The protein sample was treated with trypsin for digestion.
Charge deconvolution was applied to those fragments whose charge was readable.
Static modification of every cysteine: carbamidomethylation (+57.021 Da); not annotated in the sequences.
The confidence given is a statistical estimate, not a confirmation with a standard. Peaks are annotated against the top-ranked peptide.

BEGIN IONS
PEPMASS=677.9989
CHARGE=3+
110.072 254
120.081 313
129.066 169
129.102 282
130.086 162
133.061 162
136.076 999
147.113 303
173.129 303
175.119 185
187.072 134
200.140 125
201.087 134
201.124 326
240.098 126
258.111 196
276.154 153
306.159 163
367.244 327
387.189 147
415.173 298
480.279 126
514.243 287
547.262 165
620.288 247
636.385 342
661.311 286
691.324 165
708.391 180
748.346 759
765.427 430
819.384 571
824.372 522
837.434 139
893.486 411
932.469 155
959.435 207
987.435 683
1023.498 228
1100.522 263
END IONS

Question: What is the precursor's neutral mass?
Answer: 2030.975 Da, from (m/z − 1.00728) × 3.

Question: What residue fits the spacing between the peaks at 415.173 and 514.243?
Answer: The gap comes to 99.070. The residue that fits is valine (V), residue mass 99.068.

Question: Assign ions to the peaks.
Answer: 147.113 y1 +K, 276.154 y2 +E, 620.288 y5 +SEQ, 691.324 y6 +A, 748.346 y7 +G, 819.384 y8 +A, 932.469 y9 +L, 415.173 b3 +NYH, 514.243 b4 +V, 661.311 b5 +F, 824.372 b6 +Y, 987.435 b7 +Y, 1100.522 b8 +L, 129.102 y1-H2O, 130.086 y1-NH3, 387.189 y3-NH3, 959.435 a7, 129.066 internal AG, 240.098 internal EQ-H2O, 258.111 internal EQ, 547.262 internal YHVF, 110.072 immonium H, 120.081 immonium F, 136.076 immonium Y

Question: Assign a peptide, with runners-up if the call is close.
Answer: NYHVFYYLLAGASEQEK
Certainty: very high

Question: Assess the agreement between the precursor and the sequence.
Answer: That is an error of +0.5 ppm, since the calculated m/z is 677.9985.